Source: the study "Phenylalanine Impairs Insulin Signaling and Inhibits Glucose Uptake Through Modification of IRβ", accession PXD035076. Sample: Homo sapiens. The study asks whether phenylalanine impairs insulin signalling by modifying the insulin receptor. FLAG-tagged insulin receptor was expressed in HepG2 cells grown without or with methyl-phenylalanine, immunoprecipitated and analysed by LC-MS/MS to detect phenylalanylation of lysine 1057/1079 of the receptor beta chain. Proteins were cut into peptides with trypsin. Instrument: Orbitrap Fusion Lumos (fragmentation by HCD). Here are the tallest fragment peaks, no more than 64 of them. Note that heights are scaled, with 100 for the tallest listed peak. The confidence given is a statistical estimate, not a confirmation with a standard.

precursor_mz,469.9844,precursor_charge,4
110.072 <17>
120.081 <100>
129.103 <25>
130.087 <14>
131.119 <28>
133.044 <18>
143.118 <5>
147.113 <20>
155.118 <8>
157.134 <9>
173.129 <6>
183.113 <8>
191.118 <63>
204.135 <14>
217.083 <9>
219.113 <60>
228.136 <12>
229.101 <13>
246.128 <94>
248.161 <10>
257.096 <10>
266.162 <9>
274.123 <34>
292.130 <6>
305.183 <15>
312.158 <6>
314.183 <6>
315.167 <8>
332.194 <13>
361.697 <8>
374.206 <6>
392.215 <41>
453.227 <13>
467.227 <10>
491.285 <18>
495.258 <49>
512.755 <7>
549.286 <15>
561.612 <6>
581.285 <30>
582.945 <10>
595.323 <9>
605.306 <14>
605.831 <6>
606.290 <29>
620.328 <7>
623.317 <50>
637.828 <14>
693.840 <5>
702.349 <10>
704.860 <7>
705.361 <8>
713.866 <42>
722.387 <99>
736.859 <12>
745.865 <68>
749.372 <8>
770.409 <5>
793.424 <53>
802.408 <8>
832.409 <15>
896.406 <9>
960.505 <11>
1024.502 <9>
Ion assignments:
m/z 110.072: immonium H
m/z 129.103: y1-H2O
m/z 130.087: y1-NH3
m/z 133.044: immonium C(cam)
m/z 147.113: y1
m/z 246.128: a2
m/z 248.161: y2
m/z 274.123: b2
m/z 305.183: y3
m/z 374.206: y4-H2O
m/z 392.215: y4
m/z 467.227: int(SEIH)
m/z 491.285: y5
m/z 512.755: y9++
m/z 549.286: y10-CH4SO++
m/z 581.285: y10++
m/z 605.831: y11-CH4SO++
m/z 620.328: y6
m/z 637.828: y11++
m/z 693.840: y12-NH3++
m/z 702.349: y12++
m/z 713.866: y13-CH4SO++
m/z 736.859: y13-H2O++
m/z 745.865: y13++
m/z 749.372: y7
m/z 770.409: y14-CH4SO++
m/z 802.408: y14++
m/z 832.409: y8-CH4SO
m/z 896.406: y8
m/z 960.505: y9-CH4SO
m/z 1024.502: y9
Sequences that fit:
- LC[+57.0215]LSEIHKM[+15.9949]EEVSGTK, almost certain
PTMs: carbamidomethylation on C2 and oxidation on M9
Precursor mass error: +0.8 ppm
Matched intensity: 45%
Protein's organism: Homo sapiens
Observed mass: 1875.908 Da
Order taken from the database: L1-C2